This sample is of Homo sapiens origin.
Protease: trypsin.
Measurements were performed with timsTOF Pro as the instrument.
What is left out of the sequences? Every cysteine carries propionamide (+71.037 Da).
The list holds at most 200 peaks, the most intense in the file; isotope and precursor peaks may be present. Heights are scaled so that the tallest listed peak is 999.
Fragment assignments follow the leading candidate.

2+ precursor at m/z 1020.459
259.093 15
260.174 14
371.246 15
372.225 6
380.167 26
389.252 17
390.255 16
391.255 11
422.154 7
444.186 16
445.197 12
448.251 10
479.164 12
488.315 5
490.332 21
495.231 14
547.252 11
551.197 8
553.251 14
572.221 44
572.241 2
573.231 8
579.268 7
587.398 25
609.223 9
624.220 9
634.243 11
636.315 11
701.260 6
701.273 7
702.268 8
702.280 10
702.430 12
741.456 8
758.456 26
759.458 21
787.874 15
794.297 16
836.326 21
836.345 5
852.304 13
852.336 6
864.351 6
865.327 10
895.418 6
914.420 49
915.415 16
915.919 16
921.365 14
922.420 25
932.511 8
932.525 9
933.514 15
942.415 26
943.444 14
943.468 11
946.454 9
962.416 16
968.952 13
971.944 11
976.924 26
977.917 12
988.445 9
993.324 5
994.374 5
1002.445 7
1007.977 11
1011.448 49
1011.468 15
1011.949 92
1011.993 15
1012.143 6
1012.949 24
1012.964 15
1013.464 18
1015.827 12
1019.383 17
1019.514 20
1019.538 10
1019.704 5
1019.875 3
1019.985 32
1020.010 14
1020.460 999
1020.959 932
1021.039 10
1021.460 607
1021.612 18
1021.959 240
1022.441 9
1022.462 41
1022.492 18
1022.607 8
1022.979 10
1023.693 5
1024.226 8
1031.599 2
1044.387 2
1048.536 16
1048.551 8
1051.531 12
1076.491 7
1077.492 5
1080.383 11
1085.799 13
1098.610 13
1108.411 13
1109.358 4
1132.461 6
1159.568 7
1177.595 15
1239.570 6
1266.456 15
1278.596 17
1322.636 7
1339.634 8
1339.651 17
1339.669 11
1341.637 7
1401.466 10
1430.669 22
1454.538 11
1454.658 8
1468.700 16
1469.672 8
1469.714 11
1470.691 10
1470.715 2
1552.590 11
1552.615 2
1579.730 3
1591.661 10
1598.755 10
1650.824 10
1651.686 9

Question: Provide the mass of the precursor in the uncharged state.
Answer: 2038.903 Da, i.e. (m/z − 1.00728) × 2.

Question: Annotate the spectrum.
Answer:
372.225  y3-NH3
389.252  y3
422.154  int(EEY)
488.315  y4
551.197  int(EEEY)
572.221  b5
587.398  y5
701.260  b6
758.456  y7
759.458  y7+i
914.420  y16²⁺
932.511  y9
971.944  y17²⁺
1011.448  p-H2O²⁺
1011.949  p-NH3²⁺
1020.460  p²⁺
1020.959  p²⁺+i
1021.460  p²⁺+2i
1021.959  p²⁺+3i
1108.411  b9
1159.568  y11-NH3
1322.636  y12-NH3
1339.651  y12
1468.700  y13
1469.714  y13+i
1470.715  y13+2i
1552.590  b14
1579.730  y14-H2O
1651.686  b15

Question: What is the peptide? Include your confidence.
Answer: PDTEEEYEDSSGNVVNKK
Probability correct: 99%
Alternatives: none

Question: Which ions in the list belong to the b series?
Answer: b5, b6, b9, b14 and b15.

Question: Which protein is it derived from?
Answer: Splicing factor 3A subunit 3 (SF3A3, Q12874), residues 473 to 490.

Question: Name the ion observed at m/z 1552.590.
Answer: Peak at m/z 1552.590, assigned b14: the first 14 residues (PDTEEEYEDSSGNV), charge 1+.

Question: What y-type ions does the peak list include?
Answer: y3, y4, y5, y7, y9, y12, y13, y16 and y17.